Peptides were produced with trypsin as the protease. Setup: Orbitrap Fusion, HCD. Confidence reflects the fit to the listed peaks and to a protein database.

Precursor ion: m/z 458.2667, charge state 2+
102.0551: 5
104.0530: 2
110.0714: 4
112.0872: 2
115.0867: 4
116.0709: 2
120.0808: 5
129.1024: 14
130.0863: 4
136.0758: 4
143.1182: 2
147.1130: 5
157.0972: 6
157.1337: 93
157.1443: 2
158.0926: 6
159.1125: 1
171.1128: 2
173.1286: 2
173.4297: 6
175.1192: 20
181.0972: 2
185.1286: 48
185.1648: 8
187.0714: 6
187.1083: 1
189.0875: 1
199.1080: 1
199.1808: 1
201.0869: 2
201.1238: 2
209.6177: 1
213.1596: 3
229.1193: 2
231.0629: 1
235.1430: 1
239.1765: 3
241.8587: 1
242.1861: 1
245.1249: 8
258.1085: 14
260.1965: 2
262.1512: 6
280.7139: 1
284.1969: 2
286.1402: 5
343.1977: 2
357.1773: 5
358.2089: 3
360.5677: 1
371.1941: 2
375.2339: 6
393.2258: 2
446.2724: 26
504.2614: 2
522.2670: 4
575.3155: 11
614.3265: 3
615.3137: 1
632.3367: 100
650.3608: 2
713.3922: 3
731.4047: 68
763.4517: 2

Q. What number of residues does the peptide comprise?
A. It has 9 residues.

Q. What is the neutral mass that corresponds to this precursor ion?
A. Neutral mass = 2 × (m/z − 1.00728) = 914.519 Da.

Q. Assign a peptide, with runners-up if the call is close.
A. ALVGEALSR [99%]

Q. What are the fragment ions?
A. 632.3367: y6; 157.1337: a2; 731.4047: y7; 185.1286: b2; 446.2724: y4; 175.1192: y1; 129.1024: int(VG-CO); 258.1085: int(GEA); 575.3155: y5; 245.1249: y2-NH3; 185.1648: int(LV-CO); 262.1512: y2; 375.2339: y3; 157.0972: int(VG); 158.0926: y1-NH3; 187.0714: int(GE); 102.0551: immonium E; 286.1402: int(VGE); 357.1773: int(VGEA); 614.3265: y6-H2O; 358.2089: y3-NH3; 713.3922: y7-H2O; 213.1596: int(LV); 201.0869: int(EA); 371.1941: int(GEAL); 112.0872: immonium R-NH3; 201.1238: int(LS); 284.1969: b3; 173.1286: int(LS-CO); 615.3137: y6-NH3

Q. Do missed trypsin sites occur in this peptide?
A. No missed sites.